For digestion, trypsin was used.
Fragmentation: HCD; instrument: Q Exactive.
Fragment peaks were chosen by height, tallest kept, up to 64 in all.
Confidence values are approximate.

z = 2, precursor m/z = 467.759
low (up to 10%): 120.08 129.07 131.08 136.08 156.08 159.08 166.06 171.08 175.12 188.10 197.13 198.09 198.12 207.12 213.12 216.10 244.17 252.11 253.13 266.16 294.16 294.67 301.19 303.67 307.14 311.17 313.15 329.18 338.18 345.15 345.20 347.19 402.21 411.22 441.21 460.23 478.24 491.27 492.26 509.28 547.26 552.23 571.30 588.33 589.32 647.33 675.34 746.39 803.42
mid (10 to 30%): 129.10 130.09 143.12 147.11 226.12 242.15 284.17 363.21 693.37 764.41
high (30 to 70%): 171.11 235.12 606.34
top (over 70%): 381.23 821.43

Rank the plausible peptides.
IGASPQPHK
Conf.: 0.99
Lower-ranked matches: none

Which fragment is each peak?
GA internal: 129.07
y1-H2O: 129.10
y1-NH3: 130.09
AS-CO internal: 131.08
a2: 143.12
y1: 147.11
AS internal: 159.08
b2: 171.11
GAS-H2O internal: 198.09
PQ-CO internal: 198.12
PH-CO internal: 207.12
GAS internal: 216.10
PQ internal: 226.12
PH internal: 235.12
b3: 242.15
y2-H2O: 266.16
y2: 284.17
a4: 301.19
y5++: 303.67
b4-H2O: 311.17
SPQ internal: 313.15
b4: 329.18
y6-H2O++: 338.18
y6++: 347.19
y3-H2O: 363.21
y3: 381.23
y8-H2O++: 402.21
y8++: 411.22
PQPH internal: 460.23
y4-H2O: 491.27
y4-NH3: 492.26
y4: 509.28
y5: 606.34
y6: 693.37
y7-H2O: 746.39
y7: 764.41
y8-H2O: 803.42
y8: 821.43